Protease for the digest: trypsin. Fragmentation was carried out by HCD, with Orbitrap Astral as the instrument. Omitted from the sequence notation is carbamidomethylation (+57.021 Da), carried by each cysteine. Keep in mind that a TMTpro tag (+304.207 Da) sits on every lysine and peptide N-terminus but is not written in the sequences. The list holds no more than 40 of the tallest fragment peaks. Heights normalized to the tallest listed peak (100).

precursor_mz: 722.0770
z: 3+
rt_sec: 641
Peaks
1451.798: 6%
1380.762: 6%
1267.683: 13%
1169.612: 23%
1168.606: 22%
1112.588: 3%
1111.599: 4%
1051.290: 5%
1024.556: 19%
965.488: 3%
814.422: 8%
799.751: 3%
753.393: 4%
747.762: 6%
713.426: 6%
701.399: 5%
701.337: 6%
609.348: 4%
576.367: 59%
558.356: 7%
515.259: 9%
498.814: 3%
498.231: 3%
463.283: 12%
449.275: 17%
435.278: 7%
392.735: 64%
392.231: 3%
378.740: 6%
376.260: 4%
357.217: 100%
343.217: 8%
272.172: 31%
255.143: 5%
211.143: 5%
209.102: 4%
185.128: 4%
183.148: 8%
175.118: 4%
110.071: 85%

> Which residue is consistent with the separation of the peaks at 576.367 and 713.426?
The observed gap, 137.059, agrees with the residue mass of histidine (H), 137.059.

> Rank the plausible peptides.
ASLHALVGSPIIWGGEPR [confident]

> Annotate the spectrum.
110.071 [immonium H], 175.118 [y1], 183.148 [int. PI-CO], 185.128 [int. AL], 209.102 [int. HA], 211.143 [int. PI], 255.143 [y2-NH3], 272.172 [y2], 357.217 [b4 2+], 392.735 [b5 2+], 449.275 [b6 2+], 463.283 [b2], 498.231 [y5-NH3], 498.814 [b7 2+], 515.259 [y5], 558.356 [b3-H2O], 576.367 [b3], 701.337 [y6], 713.426 [b4], 814.422 [y7], 1024.556 [y9], 1111.599 [y10], 1168.606 [y11], 1169.612 [y11 isotope], 1267.683 [y12], 1380.762 [y13], 1451.798 [y14]

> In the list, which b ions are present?
b2, b3, b4, b5, b6 and b7.

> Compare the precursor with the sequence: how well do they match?
Error -1.5 ppm vs. calculated m/z 722.0781.

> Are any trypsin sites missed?
Missed sites: 0.